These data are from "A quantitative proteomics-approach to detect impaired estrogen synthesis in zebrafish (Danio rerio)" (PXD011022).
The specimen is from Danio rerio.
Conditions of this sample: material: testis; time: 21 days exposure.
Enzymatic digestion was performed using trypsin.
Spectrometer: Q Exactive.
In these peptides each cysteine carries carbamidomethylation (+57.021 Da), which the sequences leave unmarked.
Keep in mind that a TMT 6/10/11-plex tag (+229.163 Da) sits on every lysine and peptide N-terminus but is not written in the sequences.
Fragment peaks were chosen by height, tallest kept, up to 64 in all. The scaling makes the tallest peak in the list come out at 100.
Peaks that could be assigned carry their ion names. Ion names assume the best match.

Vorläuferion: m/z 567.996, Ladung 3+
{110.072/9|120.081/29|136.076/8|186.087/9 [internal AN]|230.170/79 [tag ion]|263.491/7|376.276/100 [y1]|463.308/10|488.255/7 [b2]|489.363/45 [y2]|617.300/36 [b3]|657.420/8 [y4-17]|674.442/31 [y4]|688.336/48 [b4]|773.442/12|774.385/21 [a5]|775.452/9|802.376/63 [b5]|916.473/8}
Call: EEEANLLGQIK
Match confidence: 0.99
Mods: only the fixed ones
Explained intensity: 83%
Backbone bonds with an ion: 7 of 10
Protein match: Sodium/potassium-transporting ATPase subunit beta (atp1b1a, Q6NYH5)